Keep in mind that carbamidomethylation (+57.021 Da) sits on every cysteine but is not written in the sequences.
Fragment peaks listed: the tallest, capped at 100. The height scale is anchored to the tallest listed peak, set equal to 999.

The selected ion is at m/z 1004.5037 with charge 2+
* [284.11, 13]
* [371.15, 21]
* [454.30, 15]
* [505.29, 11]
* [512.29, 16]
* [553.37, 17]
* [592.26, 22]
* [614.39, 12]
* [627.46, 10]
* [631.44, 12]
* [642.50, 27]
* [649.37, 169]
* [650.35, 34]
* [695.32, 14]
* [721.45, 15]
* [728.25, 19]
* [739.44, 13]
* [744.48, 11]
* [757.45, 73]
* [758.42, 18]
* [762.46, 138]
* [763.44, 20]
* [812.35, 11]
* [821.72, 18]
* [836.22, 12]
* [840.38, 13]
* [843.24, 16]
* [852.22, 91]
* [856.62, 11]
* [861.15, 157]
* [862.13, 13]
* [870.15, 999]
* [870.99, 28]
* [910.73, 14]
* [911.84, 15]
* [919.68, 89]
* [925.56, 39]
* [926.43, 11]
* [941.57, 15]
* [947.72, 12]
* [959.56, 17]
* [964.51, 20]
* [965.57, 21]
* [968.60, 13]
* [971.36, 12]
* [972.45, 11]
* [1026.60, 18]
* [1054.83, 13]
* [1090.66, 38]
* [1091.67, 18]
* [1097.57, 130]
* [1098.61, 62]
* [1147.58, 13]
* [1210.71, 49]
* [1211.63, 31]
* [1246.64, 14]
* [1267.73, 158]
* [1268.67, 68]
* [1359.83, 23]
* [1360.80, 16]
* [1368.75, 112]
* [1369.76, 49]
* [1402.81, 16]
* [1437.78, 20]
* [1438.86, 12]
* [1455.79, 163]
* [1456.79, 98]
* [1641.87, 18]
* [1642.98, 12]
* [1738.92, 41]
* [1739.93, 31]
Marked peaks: 592.26 is y5+; 649.37 is y6+; 650.35 is y6+ isotope; 762.46 is y7+; 763.44 is y7+ isotope; 861.15 is y16-H2O++; 870.15 is y16++; 919.68 is y17++; 925.56 is y8+; 926.43 is y8+ isotope; 965.57 is y9-NH3+; 1026.60 is b10+; 1097.57 is y10+; 1098.61 is y10+ isotope; 1210.71 is y11+; 1211.63 is y11+ isotope; 1267.73 is y12+; 1268.67 is y12+ isotope; 1359.83 is b13+; 1360.80 is b13+ isotope; 1368.75 is y13+; 1369.76 is y13+ isotope; 1437.78 is y14-H2O+; 1455.79 is y14+; 1456.79 is y14+ isotope; 1738.92 is y16+; 1739.93 is y16+ isotope
Proposed peptide: IGVPWSTGLDGYIGSEQTK [0.99]
Formula: C90H138N22O30 | Calculated mass: 2006.9949 Da | Error: -1.0 ppm | Cleavages seen: 12 of 18 | From protein: Uncharacterized protein (mhp493, Q600G2) | Position in protein: 1441-1459 | Cleavage: one end was not made by the enzyme

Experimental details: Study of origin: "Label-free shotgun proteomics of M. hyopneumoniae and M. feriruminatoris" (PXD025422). The study covers Mesomycoplasma hyopneumoniae 232 and Mycoplasma feriruminatoris. Sample details: strain: 232; material: cells; medium: Hayflick medium without glucose with 0.5% sodium pyruvate; time: 48 h growth. Protease for the digest: trypsin. Fragmentation: CID; instrument: LTQ Orbitrap Velos. MS2 resolution: low (0.5 m/z tolerance).